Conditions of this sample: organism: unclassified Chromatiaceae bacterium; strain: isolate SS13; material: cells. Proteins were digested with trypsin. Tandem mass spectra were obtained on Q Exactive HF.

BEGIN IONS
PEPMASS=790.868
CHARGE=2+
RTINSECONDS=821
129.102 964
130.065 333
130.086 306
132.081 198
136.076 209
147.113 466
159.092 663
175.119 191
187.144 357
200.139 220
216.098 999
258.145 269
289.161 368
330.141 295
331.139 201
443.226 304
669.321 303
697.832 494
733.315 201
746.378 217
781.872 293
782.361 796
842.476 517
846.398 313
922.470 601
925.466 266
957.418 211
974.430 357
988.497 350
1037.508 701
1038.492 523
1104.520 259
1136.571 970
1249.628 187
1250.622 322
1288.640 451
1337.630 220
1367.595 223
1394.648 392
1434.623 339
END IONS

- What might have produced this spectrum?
  WGSFDELRENAEK (very high, 99%)

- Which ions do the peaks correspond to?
  - 129.102: y1-H2O
- 130.086: y1-NH3
- 147.113: y1
- 159.092: Imm-W
- 258.145: y2-H2O
- 331.139: b3
- 443.226: y4-H2O
- 669.321: y11^2+
- 697.832: y12^2+
- 746.378: y6
- 781.872: p-H2O^2+
- 782.361: p-NH3^2+
- 974.430: b8-NH3
- 988.497: y8
- 1337.630: y11
- 1394.648: y12
- 1434.623: b12